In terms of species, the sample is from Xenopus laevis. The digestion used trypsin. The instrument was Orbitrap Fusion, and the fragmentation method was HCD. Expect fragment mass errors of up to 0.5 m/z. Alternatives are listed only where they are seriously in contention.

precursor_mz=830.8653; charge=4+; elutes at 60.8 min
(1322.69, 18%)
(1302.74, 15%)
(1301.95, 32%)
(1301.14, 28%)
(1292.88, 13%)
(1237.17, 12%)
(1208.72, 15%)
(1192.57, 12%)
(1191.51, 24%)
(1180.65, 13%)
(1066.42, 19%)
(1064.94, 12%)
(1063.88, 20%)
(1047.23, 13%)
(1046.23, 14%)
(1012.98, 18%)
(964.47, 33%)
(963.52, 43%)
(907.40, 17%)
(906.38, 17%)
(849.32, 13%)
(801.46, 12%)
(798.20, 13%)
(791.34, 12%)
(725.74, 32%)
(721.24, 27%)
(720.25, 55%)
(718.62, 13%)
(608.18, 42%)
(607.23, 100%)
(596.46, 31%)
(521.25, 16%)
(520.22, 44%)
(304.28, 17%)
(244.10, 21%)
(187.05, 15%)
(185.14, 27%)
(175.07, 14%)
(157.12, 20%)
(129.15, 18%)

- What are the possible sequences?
  LAEQAERYDDMAASMKDVTECGGELSSEER (secure, 99%)

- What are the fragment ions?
  a2 or y1-H2O	157.12
y1	175.07
b2	185.14
y2 or y5^2	304.28
y4	520.22
y4 isotope	521.25
b10^2	596.46
y5	607.23
y5 isotope	608.18
y6	720.25
y6 isotope	721.24
y7	849.32
y8	906.38
b17^2 or y9	963.52
b18^2	1012.98
y28^3	1046.23
b19^2 or y29-H2O^3	1063.88
y10	1066.42
y22^2	1180.65
b10	1191.51
b10 isotope	1192.57
b24^2	1301.14
b11	1322.69

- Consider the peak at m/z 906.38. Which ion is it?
  Ion y8 is the peak at m/z 906.38: the last 8 residues (GELSSEER), charge 1+.

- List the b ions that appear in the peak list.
  b2, b10, b11, b18 and b24.

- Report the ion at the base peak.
  Ion: y5. m/z: 607.23. Corresponds to the last 5 residues (SSEER), charge 1+.

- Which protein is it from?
  Tyrosine 3-monooxygenase/tryptophan 5-monooxygenase activation protein theta S homeolog (ywhaq.S, Q7ZXH6), residues 12 to 41.